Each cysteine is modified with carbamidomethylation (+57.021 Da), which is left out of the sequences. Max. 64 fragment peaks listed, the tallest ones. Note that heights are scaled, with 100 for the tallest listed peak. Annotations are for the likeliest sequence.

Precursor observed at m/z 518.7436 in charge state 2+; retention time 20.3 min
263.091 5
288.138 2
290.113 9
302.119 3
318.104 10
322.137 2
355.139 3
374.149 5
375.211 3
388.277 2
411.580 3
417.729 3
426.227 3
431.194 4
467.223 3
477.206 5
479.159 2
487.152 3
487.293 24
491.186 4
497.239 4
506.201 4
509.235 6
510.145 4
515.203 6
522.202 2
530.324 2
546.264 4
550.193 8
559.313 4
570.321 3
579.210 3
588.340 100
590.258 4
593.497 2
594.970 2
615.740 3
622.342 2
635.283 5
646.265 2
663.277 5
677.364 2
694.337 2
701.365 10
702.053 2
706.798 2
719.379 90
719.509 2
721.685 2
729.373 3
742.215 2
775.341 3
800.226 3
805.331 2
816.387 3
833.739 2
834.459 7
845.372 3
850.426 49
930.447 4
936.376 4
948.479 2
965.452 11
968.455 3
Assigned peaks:
a3	290.113
internal DMMT	479.159
y4	487.293
a5	522.202
b5	550.193
y5	588.340
a6	635.283
b6	663.277
y6-H2O	701.365
y6	719.379
y7	850.426
y8	965.452
Proposed peptide: ADMMTLAQR 99%
Chemical formula: C41H73N13O14S2
Monoisotopic mass: 1035.4841 Da
Mass error: -11.1 ppm
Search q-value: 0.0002

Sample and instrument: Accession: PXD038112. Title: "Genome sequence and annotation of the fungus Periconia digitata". Sampled organism(s): Periconia digitata. Sample conditions: strain: Y3 (CNCM I-4278); material: mycelium. Digestion of the proteins employed trypsin. Tandem mass spectra were obtained on timsTOF Pro.